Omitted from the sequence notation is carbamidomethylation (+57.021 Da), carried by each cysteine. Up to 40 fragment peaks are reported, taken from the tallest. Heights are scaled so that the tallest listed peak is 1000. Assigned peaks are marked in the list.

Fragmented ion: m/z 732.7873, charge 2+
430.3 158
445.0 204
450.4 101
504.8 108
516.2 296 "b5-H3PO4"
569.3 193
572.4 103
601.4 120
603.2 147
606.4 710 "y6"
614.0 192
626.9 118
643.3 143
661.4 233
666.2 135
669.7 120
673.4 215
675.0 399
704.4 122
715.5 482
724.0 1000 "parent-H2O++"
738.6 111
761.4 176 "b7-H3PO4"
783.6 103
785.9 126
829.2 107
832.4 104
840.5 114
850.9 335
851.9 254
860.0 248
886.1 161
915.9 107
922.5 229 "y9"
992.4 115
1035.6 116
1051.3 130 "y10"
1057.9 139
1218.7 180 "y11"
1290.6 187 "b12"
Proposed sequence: VM[Oxidation]S[Phospho]EANMGGM[Oxidation]LGR (confidence 98%)
Modifications: oxidation on M2, phosphorylation on S3 and oxidation on M10; Formula: C53H94N17O23PS3; Monoisotopic mass: 1463.5608 Da; Mass error: -0.5 ppm; Share of listed intensity explained: 35%; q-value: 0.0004; Residues whose order the peaks leave open: V1-M2, A5-M7, G8-G12

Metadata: Enzymatic digestion was performed using trypsin. Measured on LTQ Orbitrap. The fragment scans are low resolution (about ±0.5 m/z).